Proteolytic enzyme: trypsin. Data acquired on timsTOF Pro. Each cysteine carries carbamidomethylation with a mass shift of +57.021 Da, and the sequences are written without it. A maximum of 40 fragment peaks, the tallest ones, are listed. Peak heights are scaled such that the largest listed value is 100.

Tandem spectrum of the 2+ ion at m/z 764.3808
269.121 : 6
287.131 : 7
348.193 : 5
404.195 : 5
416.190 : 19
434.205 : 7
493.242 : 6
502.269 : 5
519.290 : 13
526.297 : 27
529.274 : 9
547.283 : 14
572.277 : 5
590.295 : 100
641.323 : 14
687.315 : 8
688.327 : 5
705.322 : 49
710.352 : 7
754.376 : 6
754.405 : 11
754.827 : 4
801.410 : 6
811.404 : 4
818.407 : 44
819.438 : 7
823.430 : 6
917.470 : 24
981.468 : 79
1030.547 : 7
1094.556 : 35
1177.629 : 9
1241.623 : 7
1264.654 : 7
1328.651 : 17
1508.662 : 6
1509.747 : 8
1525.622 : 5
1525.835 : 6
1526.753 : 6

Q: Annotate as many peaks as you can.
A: 269.121 b3-H2O, 287.131 b3, 348.193 internal SFI, 404.195 y3-H2O, 416.190 b4-H2O, 434.205 b4, 493.242 y4, 519.290 a5, 526.297 y5-CH4SO, 529.274 b5-H2O, 547.283 b5, 590.295 y5, 641.323 y6-CH4SO, 687.315 y6-H2O, 705.322 y6, 710.352 b6, 754.405 y7-CH4SO, 818.407 y7, 823.430 b7, 917.470 y8-CH4SO, 981.468 y8, 1094.556 y9, 1177.629 y10-CH4SO, 1241.623 y10, 1264.654 y11-CH4SO, 1328.651 y11

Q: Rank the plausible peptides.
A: AQSFIYIDPAQM[Oxidation]K, 0.99

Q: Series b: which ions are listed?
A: b3, b4, b5, b6 and b7.